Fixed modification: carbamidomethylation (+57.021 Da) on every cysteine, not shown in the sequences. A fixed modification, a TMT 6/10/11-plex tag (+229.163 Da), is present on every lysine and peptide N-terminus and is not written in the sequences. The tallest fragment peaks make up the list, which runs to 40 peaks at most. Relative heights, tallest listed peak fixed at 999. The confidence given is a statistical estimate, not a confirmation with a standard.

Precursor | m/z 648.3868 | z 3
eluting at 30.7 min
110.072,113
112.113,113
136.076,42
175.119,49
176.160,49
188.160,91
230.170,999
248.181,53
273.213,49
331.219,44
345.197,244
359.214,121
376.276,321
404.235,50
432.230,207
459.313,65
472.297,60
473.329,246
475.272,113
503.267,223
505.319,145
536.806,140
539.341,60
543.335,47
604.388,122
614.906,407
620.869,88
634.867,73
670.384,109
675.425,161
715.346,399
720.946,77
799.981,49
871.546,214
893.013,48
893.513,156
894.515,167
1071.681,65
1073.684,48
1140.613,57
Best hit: DSAPDKPVAVEK
Match confidence: high
Modified residues: only the fixed ones; Chemical formula: C78[13C]12H150N17[15N]3O26; Calculated mass: 1942.1344 Da; Explained intensity: 69%; Backbone bonds with an ion: 9 of 11; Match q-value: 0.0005; Order not fixed by the main ion series: P4-D5, P7-V8
Identified fragments:
230.170 → whole tag
345.197 → b1
376.276 → y1
404.235 → a2
432.230 → b2
475.272 → a3
503.267 → b3
505.319 → y2
536.806 → b6^2+
604.388 → y3
614.906 → y7^2+
634.867 → b8^2+
670.384 → b9^2+
675.425 → y4
715.346 → b5
720.946 → y9^2+
799.981 → y11^2+
871.546 → y6

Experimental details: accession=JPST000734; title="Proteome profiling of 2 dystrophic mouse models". Source species: Mus musculus. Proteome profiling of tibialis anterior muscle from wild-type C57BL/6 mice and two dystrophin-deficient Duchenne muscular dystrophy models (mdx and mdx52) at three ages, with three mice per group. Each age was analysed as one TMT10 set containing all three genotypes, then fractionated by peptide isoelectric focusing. Sample conditions: strain: C57BL/6 background; material: tibialis anterior muscle; health: mixed: healthy and Duchenne muscular dystrophy models; multiplexed genotypes: wild type, mdx, mdx52 (3 mice each); fraction: IEF fraction 49. The proteins were cleaved with trypsin. Fragmentation: HCD; instrument: Q Exactive.